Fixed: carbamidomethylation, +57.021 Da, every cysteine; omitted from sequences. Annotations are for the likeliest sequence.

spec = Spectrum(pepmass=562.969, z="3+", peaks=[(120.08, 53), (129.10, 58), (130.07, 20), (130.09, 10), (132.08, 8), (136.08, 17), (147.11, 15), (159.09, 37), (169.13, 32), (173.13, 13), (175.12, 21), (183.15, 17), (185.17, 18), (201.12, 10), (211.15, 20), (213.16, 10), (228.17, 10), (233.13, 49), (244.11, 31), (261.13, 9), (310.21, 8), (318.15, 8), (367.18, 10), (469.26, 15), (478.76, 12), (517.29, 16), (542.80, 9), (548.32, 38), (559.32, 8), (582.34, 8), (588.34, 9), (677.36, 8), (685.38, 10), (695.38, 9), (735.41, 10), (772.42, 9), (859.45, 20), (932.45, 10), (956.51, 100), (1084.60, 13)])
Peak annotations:
* 175.12 = y1+ +R
* 469.26 = y3+ +FF
* 582.34 = y4+ +I
* 859.45 = y7+ +GGY
* 956.51 = y8+ +P
* 478.76 = y8++
* 1084.60 = y9+ +K
* 542.80 = y9++
* 685.38 = y11++ +WV
* 261.13 = b2+ +M[Oxidation]I
* 318.15 = b3+ +G
* 233.13 = a2+
* 228.17 = int VK
* 244.11 = int GW
* 120.08 = immonium F
* 136.08 = immonium Y
* 159.09 = immonium W
Likeliest peptide: M[Oxidation]IGWVKPGGYIFFR (firm)
PTMs: oxidation on M1; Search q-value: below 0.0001; Neutral mass: 1685.885 Da

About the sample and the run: The analysed material came from Arabidopsis thaliana. Sample details: strain: Col-0; genotype: wild type; material: seedlings (cotyledons); treatment: lincomycin; time: 6 days after sowing; extract: soluble protein fraction. enzyme=trypsin. Instrument: Q Exactive.